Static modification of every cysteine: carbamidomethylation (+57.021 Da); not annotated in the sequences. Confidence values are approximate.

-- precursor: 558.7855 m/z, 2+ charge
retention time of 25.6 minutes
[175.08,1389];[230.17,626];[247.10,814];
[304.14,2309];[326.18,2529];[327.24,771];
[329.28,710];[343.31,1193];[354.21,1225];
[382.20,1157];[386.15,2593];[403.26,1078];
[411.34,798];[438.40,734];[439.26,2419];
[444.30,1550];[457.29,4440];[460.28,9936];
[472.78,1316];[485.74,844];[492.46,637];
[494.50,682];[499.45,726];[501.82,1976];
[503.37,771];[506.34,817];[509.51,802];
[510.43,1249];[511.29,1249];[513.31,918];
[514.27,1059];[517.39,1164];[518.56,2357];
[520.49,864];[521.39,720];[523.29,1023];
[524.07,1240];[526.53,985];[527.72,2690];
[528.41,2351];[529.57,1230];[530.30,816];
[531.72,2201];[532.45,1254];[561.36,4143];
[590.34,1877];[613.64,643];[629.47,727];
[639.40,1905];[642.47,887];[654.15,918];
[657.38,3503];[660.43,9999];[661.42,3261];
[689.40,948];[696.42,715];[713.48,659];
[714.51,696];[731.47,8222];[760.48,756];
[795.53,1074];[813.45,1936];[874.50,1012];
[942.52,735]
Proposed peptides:
  GGDK[+27.9949]AVTGVER: good, 90%
Modifications: formylation on K4
Elemental formula: C45H77N15O18
Monoisotopic mass: 1115.5571 Da
Precursor mass error: -0.6 ppm
Bonds covered: 10 of 10
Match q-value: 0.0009
Observed mass: 1115.556 Da
Residues the ladder does not order: none
Peak annotations: y1 at 175.08; b3 at 230.17; y2 at 304.14; b7++ at 329.28; b4 at 386.15; y3 at 403.26; b5-H2O at 439.26; y8++ at 444.30; b5 at 457.29; y4 at 460.28; y9++ at 501.82; y10++ at 530.30; y5 at 561.36; b7-H2O at 639.40; b7 at 657.38; y6 at 660.43; y6 13C at 661.42; b8-H2O at 696.42; y7-H2O at 713.48; y7 at 731.47; b9-H2O at 795.53; b9 at 813.45; b10 at 942.52

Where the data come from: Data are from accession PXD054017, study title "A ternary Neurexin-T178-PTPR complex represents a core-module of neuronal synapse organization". Species listed for the study: Mus musculus and Rattus norvegicus. The enzyme used for digestion was trypsin. Fragment m/z values are accurate only to about 0.5.